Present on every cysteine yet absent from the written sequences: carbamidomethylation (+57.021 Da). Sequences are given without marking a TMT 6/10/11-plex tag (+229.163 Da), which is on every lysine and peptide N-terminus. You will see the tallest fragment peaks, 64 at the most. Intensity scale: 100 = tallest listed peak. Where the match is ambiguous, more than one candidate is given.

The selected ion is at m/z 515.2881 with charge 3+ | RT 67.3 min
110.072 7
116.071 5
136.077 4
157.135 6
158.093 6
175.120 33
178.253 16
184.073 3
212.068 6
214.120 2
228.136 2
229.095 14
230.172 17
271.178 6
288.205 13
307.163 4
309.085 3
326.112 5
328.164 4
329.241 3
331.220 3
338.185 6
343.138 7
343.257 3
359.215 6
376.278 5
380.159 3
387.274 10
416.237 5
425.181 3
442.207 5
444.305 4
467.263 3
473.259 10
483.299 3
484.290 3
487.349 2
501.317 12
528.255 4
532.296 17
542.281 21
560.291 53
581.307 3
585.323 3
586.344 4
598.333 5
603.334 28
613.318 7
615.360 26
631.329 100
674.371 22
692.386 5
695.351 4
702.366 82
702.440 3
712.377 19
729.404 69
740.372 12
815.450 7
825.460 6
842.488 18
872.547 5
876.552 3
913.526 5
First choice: EGGSAAINNNVLR
How sure: confident
Modifications: only the fixed ones
Precursor error: +7.0 ppm
Explained intensity: 82%
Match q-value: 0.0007
Source protein: N-acetyltransferase (Dhaf_1571, B8FP96)
Position in protein: 218-230
Taxon: Desulfitobacterium hafniense
Peak identities: 175.12: y(1), 288.21: y(2), 387.27: y(3), 501.32: y(4), 615.36: y(5), 729.40: y(6), 842.49: y(7), 913.53: y(8), 359.22: b(1), 416.24: b(2), 473.26: b(3), 560.29: b(4), 631.33: b(5), 702.37: b(6), 815.45: b(7), 158.09: y(1)-NH3, 271.18: y(2)-NH3, 484.29: y(4)-NH3, 598.33: y(5)-NH3, 712.38: y(6)-NH3, 825.46: y(7)-NH3, 542.28: b(4)-H2O, 613.32: b(5)-H2O, 331.22: a(1), 532.30: a(4), 603.33: a(5), 674.37: a(6), 214.12: int NV, 228.14: int IN, 229.10: int NN, 328.16: int NNV, 343.14: int NNN, 442.21: int NNNV, 230.17: cleaved tag

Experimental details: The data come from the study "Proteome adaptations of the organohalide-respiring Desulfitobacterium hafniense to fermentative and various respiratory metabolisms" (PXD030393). The biological material was derived from Desulfitobacterium hafniense DCB-2. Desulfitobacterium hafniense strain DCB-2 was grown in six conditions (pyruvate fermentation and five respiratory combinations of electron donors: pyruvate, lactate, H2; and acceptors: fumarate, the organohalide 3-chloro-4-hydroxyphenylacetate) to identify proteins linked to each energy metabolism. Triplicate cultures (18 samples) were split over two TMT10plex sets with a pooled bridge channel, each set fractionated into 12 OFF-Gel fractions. Sample conditions: strain: DCB-2; material: cells; extract: OFF-Gel peptide fraction; fraction: 08. Digestion: trypsin. Mass spectrometer Orbitrap Fusion Lumos, fragmentation HCD.